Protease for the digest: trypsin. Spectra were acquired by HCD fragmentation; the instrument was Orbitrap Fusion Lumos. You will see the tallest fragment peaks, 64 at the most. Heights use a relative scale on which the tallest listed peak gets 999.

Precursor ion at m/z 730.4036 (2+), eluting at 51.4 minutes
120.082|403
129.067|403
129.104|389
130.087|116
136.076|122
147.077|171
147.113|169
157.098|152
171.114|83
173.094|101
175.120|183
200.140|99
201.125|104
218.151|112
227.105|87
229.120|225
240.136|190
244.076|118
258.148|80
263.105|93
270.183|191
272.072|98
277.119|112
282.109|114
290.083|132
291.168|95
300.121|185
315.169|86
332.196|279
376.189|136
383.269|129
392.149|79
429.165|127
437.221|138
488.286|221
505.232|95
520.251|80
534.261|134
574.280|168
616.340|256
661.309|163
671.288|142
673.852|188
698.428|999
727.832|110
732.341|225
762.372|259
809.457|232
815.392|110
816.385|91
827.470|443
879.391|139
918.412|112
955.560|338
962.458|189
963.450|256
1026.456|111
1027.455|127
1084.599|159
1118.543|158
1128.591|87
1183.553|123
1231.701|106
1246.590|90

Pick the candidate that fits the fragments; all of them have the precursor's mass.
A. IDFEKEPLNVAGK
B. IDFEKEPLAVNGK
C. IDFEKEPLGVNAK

Answer C: IDFEKEPLGVNAK.

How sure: high
Assigned peaks: {"F immonium": 120.08, "y(1)-H2O": 129.10, "y(1)-NH3": 130.09, "y(1)": 147.11, "internal GV": 157.10, "internal LG": 171.11, "y(2)-H2O": 200.14, "a(2)": 201.13, "y(2)": 218.15, "internal EP": 227.11, "b(2)": 229.12, "internal EK-H2O": 240.14, "internal EK": 258.15, "internal DF": 263.11, "internal LGV": 270.18, "internal FE": 277.12, "y(3)-NH3": 315.17, "y(3)": 332.20, "b(3)": 376.19, "internal DFE": 392.15, "y(5)": 488.29, "b(4)": 505.23, "internal FEKE": 534.26, "y(11)^2+": 616.34, "y(12)^2+": 673.85, "y(7)": 698.43, "b(6)": 762.37, "y(8)-H2O": 809.46, "y(8)": 827.47, "y(9)": 955.56, "y(10)": 1084.60, "b(10)": 1128.59}